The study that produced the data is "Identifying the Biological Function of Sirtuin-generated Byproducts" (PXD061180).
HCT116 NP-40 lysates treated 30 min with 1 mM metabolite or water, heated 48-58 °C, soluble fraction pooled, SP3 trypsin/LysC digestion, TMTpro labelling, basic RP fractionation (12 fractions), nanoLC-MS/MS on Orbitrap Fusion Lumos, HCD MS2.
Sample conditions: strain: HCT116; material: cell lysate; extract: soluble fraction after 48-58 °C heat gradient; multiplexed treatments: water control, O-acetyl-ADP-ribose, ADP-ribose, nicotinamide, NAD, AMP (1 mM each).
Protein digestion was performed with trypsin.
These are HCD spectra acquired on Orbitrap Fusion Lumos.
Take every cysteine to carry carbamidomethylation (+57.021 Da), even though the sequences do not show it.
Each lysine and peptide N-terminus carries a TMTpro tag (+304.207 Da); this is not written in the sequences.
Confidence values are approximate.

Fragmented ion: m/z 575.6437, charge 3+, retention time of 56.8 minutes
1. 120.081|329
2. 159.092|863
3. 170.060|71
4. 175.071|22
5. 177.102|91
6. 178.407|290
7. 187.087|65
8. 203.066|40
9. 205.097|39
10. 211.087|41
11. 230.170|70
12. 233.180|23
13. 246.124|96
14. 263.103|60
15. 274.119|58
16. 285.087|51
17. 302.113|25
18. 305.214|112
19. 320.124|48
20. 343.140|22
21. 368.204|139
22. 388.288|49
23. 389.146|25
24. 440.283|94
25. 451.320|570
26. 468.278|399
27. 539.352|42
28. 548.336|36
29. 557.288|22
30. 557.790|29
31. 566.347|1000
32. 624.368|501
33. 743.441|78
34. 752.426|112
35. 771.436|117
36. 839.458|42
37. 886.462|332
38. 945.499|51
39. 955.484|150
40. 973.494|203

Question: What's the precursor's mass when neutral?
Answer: Using (m/z − 1.00728) × 3, the mass is 1723.909 Da.

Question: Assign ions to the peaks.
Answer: 120.081 imm(F); 159.092 imm(W); 175.071 internal DS-CO; 177.102 internal GF-CO; 203.066 internal DS; 205.097 internal GF; 246.124 internal SW-CO; 263.103 internal FD; 274.119 internal SW; 302.113 internal WD; 305.214 cleaved tag; 320.124 internal GFD; 368.204 y3-NH3++; 389.146 internal DSW; 440.283 a1+; 451.320 y1+; 468.278 b1+; 539.352 a2+; 548.336 y2-H2O+; 566.347 y2+; 624.368 b3+; 743.441 a4+; 752.426 y3+; 771.436 b4+; 839.458 y4+; 886.462 b5+; 945.499 a6+; 955.484 b6-H2O+; 973.494 b6+

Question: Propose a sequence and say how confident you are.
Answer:
* YVGFDSWDK	0.99